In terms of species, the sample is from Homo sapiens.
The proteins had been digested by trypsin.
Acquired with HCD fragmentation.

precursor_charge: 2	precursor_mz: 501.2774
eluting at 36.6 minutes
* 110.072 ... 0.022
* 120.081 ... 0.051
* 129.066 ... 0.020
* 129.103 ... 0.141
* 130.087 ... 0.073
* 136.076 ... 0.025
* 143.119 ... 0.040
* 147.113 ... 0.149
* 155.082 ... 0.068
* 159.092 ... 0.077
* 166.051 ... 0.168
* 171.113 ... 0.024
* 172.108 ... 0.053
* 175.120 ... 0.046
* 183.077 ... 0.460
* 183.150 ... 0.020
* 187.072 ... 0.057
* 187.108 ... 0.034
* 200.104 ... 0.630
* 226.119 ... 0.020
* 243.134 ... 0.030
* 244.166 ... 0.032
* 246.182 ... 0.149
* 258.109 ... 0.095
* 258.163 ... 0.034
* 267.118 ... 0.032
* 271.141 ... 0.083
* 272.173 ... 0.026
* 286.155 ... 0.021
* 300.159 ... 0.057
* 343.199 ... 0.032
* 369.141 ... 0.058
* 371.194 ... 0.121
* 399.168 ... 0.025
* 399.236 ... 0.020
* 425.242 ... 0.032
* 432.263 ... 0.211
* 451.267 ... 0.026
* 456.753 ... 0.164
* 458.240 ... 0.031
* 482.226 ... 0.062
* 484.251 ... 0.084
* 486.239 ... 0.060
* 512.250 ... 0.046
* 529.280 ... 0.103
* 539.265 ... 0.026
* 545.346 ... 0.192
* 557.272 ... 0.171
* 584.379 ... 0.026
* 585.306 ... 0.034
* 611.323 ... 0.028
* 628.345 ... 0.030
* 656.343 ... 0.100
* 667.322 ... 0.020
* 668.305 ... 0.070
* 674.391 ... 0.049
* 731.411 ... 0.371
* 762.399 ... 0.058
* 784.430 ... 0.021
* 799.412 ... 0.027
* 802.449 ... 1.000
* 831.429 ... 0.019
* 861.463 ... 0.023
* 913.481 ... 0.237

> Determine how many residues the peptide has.
9 residues long.

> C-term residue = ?
K, that is, lysine.

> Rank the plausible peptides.
1. AQAGELWVK [0.99]

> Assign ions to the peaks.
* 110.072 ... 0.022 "?"
* 120.081 ... 0.051 "?"
* 129.066 ... 0.020 "int AG"
* 129.103 ... 0.141 "y(1)-H2O"
* 130.087 ... 0.073 "y(1)-NH3"
* 136.076 ... 0.025 "?"
* 143.119 ... 0.040 "?"
* 147.113 ... 0.149 "y(1)"
* 155.082 ... 0.068 "?"
* 159.092 ... 0.077 "Imm-W"
* 166.051 ... 0.168 "?"
* 171.113 ... 0.024 "?"
* 172.108 ... 0.053 "a(2)"
* 175.120 ... 0.046 "?"
* 183.077 ... 0.460 "b(2)-NH3"
* 183.150 ... 0.020 "?"
* 187.072 ... 0.057 "int GE"
* 187.108 ... 0.034 "?"
* 200.104 ... 0.630 "b(2)"
* 226.119 ... 0.020 "?"
* 243.134 ... 0.030 "int EL"
* 244.166 ... 0.032 "?"
* 246.182 ... 0.149 "y(2)"
* 258.109 ... 0.095 "int AGE"
* 258.163 ... 0.034 "int WV-CO"
* 267.118 ... 0.032 "?"
* 271.141 ... 0.083 "b(3)"
* 272.173 ... 0.026 "?"
* 286.155 ... 0.021 "int WV"
* 300.159 ... 0.057 "int GEL"
* 343.199 ... 0.032 "?"
* 369.141 ... 0.058 "?"
* 371.194 ... 0.121 "int AGEL"
* 399.168 ... 0.025 "?"
* 399.236 ... 0.020 "?"
* 425.242 ... 0.032 "?"
* 432.263 ... 0.211 "y(3)"
* 451.267 ... 0.026 "?"
* 456.753 ... 0.164 "y(8)-H2O^2"
* 458.240 ... 0.031 "?"
* 482.226 ... 0.062 "?"
* 484.251 ... 0.084 "?"
* 486.239 ... 0.060 "int GELW"
* 512.250 ... 0.046 "?"
* 529.280 ... 0.103 "?"
* 539.265 ... 0.026 "?"
* 545.346 ... 0.192 "y(4)"
* 557.272 ... 0.171 "?"
* 584.379 ... 0.026 "?"
* 585.306 ... 0.034 "?"
* 611.323 ... 0.028 "?"
* 628.345 ... 0.030 "?"
* 656.343 ... 0.100 "?"
* 667.322 ... 0.020 "?"
* 668.305 ... 0.070 "?"
* 674.391 ... 0.049 "y(5)"
* 731.411 ... 0.371 "y(6)"
* 762.399 ... 0.058 "?"
* 784.430 ... 0.021 "?"
* 799.412 ... 0.027 "?"
* 802.449 ... 1.000 "y(7)"
* 831.429 ... 0.019 "?"
* 861.463 ... 0.023 "?"
* 913.481 ... 0.237 "y(8)-NH3"